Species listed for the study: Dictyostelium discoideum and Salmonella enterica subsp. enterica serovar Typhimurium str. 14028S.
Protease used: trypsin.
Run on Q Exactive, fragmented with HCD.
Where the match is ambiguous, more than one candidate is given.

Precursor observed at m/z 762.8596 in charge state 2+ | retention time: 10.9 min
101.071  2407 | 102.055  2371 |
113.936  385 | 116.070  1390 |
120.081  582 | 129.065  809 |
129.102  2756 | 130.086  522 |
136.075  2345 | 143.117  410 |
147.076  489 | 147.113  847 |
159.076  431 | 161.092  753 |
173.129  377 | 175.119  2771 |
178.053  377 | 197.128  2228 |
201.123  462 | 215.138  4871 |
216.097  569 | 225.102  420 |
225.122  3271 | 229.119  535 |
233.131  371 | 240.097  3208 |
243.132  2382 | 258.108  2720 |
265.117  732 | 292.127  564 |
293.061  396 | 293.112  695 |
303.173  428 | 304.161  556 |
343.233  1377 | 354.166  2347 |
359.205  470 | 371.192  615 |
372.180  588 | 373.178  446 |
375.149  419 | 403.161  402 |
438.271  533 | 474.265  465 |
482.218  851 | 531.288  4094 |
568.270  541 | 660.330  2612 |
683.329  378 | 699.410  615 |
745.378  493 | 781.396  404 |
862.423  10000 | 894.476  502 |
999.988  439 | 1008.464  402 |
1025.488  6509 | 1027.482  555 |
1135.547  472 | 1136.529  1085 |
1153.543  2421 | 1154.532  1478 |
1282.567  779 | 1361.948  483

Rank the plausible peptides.
1) ELEQYTTEGGLER (confidence 99%)

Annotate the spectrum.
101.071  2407 immonium Q | 102.055  2371 a1 |
113.936  385 unknown | 116.070  1390 unknown |
120.081  582 unknown | 129.065  809 unknown |
129.102  2756 unknown | 130.086  522 unknown |
136.075  2345 immonium Y | 143.117  410 unknown |
147.076  489 unknown | 147.113  847 unknown |
159.076  431 unknown | 161.092  753 unknown |
173.129  377 unknown | 175.119  2771 y1 |
178.053  377 unknown | 197.128  2228 unknown |
201.123  462 unknown | 215.138  4871 a2 |
216.097  569 unknown | 225.102  420 unknown |
225.122  3271 b2-H2O | 229.119  535 unknown |
233.131  371 unknown | 240.097  3208 int(EQ-H2O) |
243.132  2382 b2 | 258.108  2720 int(EQ) |
265.117  732 int(YT) | 292.127  564 int(QY) |
293.061  396 unknown | 293.112  695 unknown |
303.173  428 unknown | 304.161  556 y2 |
343.233  1377 unknown | 354.166  2347 b3-H2O |
359.205  470 unknown | 371.192  615 int(LEQ) |
372.180  588 b3 | 373.178  446 unknown |
375.149  419 unknown | 403.161  402 unknown |
438.271  533 unknown | 474.265  465 y4 |
482.218  851 b4-H2O | 531.288  4094 y5 |
568.270  541 y10-H2O(2+) | 660.330  2612 y6 |
683.329  378 unknown | 699.410  615 unknown |
745.378  493 unknown | 781.396  404 unknown |
862.423  10000 y8 | 894.476  502 unknown |
999.988  439 unknown | 1008.464  402 y9-NH3 |
1025.488  6509 y9 | 1027.482  555 unknown |
1135.547  472 y10-H2O | 1136.529  1085 y10-NH3 |
1153.543  2421 y10 | 1154.532  1478 unknown |
1282.567  779 unknown | 1361.948  483 unknown

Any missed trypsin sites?
Count: 0.

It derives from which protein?
Uncharacterized protein (DDB_G0283973, Q54QA4, Dictyostelium discoideum), residues 513 to 525.

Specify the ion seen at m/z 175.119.
That peak, m/z 175.119, is y1: the last residue (R), charge 1+.

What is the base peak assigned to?
m/z 862.423: y8, the last 8 residues (TTEGGLER), charge 1+.